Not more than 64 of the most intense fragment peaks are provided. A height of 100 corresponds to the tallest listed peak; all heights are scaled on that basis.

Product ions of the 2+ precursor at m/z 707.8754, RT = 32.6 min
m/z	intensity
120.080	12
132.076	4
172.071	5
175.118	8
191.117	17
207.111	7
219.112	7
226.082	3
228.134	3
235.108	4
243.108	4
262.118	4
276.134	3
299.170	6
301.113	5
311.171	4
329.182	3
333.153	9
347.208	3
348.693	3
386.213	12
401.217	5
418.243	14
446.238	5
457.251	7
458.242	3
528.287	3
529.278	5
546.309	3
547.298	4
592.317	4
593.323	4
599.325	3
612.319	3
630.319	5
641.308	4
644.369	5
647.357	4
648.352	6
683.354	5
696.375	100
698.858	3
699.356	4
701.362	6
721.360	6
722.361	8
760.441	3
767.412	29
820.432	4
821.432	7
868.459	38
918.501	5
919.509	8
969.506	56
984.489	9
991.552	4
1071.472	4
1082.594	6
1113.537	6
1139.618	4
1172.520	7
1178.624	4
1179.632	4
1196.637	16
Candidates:
* AFGGLTTAPAAAPNR [99%]
Mods: none; Elemental formula: C62H99N19O19; Calculated mass: 1413.7365 Da; Mass error: -0.2 ppm; Share of listed intensity explained: 71%; Backbone bonds with an ion: 12 of 14; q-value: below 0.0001; Source protein: CNH domain-containing protein (CELE_F01G4.4, I2HAE5); Organism: Caenorhabditis elegans; Order not shown by the fragments: A1-F2, P13-N14
Fragment assignments: imm F at 120.080, y1 at 175.118, a2 at 191.117, b2 at 219.112, int(GGL) at 228.134, int(FGG) at 262.118, b3 at 276.134, int(APAA) at 311.171, int(GGLT) at 329.182, b4 at 333.153, y7²⁺ at 348.693, y3 at 386.213, a5 at 418.243, b5 at 446.238, y4 at 457.251, y5 at 528.287, b6-H2O at 529.278, y6 at 599.325, b7-H2O at 630.319, y7 at 696.375, prec-H2O²⁺ at 698.858, prec-NH3²⁺ at 699.356, b8-H2O at 701.362, y8 at 767.412, y9 at 868.459, y10 at 969.506, y11 at 1082.594, y12 at 1139.618, y13-H2O at 1178.624, y13-H2O isotope at 1179.632, y13 at 1196.637

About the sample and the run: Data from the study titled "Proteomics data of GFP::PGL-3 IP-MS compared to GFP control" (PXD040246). Sample origin: Caenorhabditis elegans. Sample conditions: material: embryos; treatment: heat stress (26 °C); extract: GFP-Trap immunoprecipitation. Peptides were generated by digestion with trypsin. Instrument = Orbitrap Exploris 480; fragmentation = HCD.